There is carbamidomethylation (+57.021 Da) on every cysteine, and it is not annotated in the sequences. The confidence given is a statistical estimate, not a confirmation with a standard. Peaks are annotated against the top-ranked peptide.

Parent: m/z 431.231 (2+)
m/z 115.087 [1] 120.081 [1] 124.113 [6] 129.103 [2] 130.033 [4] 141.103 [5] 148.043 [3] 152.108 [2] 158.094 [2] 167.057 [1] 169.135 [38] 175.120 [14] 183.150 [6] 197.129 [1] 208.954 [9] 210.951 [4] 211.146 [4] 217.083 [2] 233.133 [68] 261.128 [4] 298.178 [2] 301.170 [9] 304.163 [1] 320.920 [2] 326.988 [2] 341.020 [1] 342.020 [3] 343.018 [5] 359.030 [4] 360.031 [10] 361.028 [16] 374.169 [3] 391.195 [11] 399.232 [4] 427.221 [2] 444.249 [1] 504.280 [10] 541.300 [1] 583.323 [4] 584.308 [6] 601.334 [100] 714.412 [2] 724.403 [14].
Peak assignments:
- y_1, 175.120
- y_2, 304.163
- y_3, 391.195
- y_4, 504.280
- y_5, 601.334
- y_5++, 301.170
- y_6, 714.412
- b_2, 261.128
- y_1-NH3, 158.094
- y_3-NH3, 374.169
- y_5-H2O, 583.323
- y_5-NH3, 584.308
- b_2-CH4SO, 197.129
- a_2, 233.133
- precursor-CH4SO++, 399.232
- int LP-CO, 183.150
- int LP, 211.146
- int SE, 217.083
- int PLS, 298.178
- int PLSE, 427.221
Call: M[Oxidation]LPLSER - very high
Mods: oxidation on M1
Molecular formula: C36H64N10O12S
Monoisotopic mass: 860.4426 Da
Backbone bonds with an ion: 6 of 6
From protein: Interferon regulatory factor 2 (IRF2, P14316)
Position in protein: 111-117
Species: Homo sapiens
Residues the ladder does not order: none

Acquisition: The sample analysed here came from Homo sapiens. Digest: trypsin. Tandem mass spectra were obtained by HCD.